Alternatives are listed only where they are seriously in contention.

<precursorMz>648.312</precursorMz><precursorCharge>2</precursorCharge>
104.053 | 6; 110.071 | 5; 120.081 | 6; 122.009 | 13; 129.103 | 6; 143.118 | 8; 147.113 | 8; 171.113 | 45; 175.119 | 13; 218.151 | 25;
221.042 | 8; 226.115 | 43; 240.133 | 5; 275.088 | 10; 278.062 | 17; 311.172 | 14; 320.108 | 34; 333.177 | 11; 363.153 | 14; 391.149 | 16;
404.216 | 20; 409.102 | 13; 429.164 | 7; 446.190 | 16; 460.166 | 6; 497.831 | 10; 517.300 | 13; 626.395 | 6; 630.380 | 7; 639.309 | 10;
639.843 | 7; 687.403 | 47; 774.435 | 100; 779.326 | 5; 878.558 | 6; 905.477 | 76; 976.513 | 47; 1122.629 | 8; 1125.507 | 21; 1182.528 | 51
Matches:
1) IGC(+45.99)AMSGLIADAK	confident, 99%
Modified residues: methylthio (MMTS) blocking on C3 | Intensity explained: 77% | Protein: Proteasome subunit alpha type-5 (PSMA5, P28066) | Position in protein: 74-86 | Neutral mass: 1294.609 Da | Specificity: one end was not made by the enzyme | Order not fixed by the main ion series: none
Ion assignments: y1 147.113; y2 218.151; y3 333.177; y4 404.216; y5 517.300; y6 630.380; y7 687.403; y8 774.435; y9 905.477; y10 976.513; y11 1125.507; y12 1182.528; b2 171.113; b3 320.108; b4 391.149; b8 779.326; y1-H2O 129.103; a2 143.118; a4 363.153; parent-H2O^2+ 639.309; internal C(+45.99)A 221.042; internal GC(+45.99)A 278.062; internal GC(+45.99)AM 409.102; imm(M) 104.053

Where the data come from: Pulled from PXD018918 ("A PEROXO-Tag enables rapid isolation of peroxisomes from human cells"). Organism(s): Homo sapiens. The study introduces a peroxisome-targeted 3XHA epitope tag (PEROXO-Tag) and an anti-HA immunoprecipitation workflow for rapid isolation of peroxisomes from HEK293T cells, characterised by proteomics. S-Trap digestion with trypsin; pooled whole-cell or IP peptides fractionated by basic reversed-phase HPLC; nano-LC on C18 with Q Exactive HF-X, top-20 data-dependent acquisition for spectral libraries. Conditions of this sample: strain: HEK293T; material: whole-cell lysate; extract: none (whole-cell digest); pool: Control-PEROXO and HA-PEROXO cells combined, high pH fractionated. Proteins were subjected to digestion with trypsin. Acquisition was done on Q Exactive HF-X.